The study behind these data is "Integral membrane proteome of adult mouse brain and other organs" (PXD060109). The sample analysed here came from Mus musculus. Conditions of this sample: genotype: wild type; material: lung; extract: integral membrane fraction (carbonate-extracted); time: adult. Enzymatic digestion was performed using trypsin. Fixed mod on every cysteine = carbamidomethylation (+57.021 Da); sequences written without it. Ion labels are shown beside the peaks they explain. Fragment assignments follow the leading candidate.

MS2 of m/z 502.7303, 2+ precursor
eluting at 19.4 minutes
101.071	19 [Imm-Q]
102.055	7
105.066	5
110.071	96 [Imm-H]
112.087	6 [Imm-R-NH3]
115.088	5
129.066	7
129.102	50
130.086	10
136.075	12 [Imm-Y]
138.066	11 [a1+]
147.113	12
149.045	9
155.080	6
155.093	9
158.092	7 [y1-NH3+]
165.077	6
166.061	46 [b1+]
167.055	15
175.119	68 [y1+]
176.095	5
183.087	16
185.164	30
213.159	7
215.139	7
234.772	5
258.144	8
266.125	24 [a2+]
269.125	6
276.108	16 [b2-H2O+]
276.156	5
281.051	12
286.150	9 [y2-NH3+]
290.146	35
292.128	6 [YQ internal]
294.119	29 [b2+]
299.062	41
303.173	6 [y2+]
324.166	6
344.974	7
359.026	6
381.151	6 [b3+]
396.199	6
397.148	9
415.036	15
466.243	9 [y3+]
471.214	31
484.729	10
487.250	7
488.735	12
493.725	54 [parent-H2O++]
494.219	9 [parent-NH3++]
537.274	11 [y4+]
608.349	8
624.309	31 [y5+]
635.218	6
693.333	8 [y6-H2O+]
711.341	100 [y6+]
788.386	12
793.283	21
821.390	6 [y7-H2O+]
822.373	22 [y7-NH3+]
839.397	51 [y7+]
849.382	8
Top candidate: (+27.99)-HQSSAYQR (90%)
Molecular formula: C41H61N15O15 | Calculated mass: 1003.4472 Da | Precursor mass error: -1.1 ppm | Backbone bonds with an ion: 7 of 7 | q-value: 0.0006 | Taxon: Mus musculus